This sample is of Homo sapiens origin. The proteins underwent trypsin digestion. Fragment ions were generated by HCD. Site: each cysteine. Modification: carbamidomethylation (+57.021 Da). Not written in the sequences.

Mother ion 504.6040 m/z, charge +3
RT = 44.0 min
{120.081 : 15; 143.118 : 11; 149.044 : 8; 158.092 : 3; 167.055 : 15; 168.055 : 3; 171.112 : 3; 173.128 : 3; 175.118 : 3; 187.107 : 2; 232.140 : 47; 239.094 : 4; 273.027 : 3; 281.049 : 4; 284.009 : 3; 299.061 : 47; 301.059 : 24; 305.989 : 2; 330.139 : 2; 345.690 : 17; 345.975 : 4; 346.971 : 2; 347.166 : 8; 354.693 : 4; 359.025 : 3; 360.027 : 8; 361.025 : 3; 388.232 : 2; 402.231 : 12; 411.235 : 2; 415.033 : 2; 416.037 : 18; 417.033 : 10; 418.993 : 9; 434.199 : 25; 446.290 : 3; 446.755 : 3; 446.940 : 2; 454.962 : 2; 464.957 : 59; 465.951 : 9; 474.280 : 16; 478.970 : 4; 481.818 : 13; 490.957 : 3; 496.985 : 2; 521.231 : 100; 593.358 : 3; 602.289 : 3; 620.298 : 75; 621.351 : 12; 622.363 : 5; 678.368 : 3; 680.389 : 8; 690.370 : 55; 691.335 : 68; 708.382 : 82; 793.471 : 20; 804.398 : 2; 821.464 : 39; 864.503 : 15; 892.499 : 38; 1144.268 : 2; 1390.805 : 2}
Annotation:
175.12	y1 +R
232.14	y2 +G
347.17	y3 +D
434.20	y4 +S
521.23	y5 +S
620.30	y6 +V
691.34	y7 +A
474.28	b4
621.35	b5 +F
708.38	b6 +S
354.69	b6^2+
821.46	b7 +I
411.24	b7^2+
892.50	b8 +A
446.76	b8^2+
158.09	y1-NH3
330.14	y3-NH3
602.29	y6-H2O
690.37	b6-H2O
345.69	b6-H2O^2+
402.23	b7-H2O^2+
593.36	a5
680.39	a6
793.47	a7
864.50	a8
143.12	int(AV-CO)
171.11	int(AV)
187.11	int(VS)
120.08	F immonium
Leading candidate: RFAVFSIAVSSDGR
Assignment confidence: confident
PTMs: none
Molecular formula: C67H106N20O20
Precursor mass error: +0.6 ppm
Matched intensity: 70%
Backbone bonds with an ion: 10 of 13